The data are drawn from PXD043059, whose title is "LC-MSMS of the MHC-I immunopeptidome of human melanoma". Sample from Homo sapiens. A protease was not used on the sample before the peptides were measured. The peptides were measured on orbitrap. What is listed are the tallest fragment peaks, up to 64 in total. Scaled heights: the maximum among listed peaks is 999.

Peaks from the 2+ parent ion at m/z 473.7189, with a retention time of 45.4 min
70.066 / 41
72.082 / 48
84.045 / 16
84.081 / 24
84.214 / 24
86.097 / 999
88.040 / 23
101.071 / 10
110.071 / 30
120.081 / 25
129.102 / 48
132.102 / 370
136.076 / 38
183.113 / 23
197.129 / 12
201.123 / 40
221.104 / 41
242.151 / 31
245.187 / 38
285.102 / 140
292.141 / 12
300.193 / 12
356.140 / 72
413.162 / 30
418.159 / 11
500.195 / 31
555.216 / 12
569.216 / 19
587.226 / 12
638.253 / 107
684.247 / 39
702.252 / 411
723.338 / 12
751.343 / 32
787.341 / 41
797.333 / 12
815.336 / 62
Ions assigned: [(86.097, "immonium L/I"), (88.040, "immonium D"), (110.071, "immonium H"), (132.102, "y1"), (221.104, "b2-64"), (245.187, "y2"), (285.102, "b2"), (292.141, "b3-64"), (356.140, "b3"), (413.162, "b4"), (500.195, "b5"), (569.216, "b6-18"), (587.226, "b6"), (638.253, "b7-64"), (684.247, "b7-18"), (702.252, "b7"), (751.343, "b8-64"), (787.341, "a8"), (797.333, "b8-18"), (815.336, "b8")]
Proposed peptide: M(ox)HAGSSDLL (very high, 99%)
Mods: oxidation on M1
Chemical formula: C38H63N11O15S
Calculated mass: 945.4226 Da
Share of listed intensity explained: 86%
Cleavages seen: 7 of 8
Taxon: Homo sapiens
Measured neutral mass: 945.423 Da